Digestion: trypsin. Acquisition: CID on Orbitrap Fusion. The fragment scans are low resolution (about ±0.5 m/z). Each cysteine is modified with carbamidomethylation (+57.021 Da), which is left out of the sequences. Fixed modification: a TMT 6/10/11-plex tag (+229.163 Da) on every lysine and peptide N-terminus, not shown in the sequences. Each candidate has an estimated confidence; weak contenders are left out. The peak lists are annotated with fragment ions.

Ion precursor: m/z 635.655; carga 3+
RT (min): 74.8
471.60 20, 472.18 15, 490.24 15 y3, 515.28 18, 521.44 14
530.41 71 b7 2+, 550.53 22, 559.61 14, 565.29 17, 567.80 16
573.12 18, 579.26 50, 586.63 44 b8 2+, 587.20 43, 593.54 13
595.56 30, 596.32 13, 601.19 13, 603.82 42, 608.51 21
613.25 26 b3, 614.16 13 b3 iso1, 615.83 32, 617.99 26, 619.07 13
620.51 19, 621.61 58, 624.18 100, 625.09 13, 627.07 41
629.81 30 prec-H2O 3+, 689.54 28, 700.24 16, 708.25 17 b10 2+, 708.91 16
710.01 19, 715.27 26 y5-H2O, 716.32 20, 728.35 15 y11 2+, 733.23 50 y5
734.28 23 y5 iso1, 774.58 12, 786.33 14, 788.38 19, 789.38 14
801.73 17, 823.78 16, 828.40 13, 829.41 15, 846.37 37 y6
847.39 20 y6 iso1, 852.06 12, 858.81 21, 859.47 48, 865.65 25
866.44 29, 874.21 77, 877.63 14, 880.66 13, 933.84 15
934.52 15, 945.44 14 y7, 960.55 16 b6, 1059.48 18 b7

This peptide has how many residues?
Peptide length = 13 residues.

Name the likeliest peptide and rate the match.
GYYPSYVLNEWER - 0.99

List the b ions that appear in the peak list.
b3, b6, b7, b8 and b10.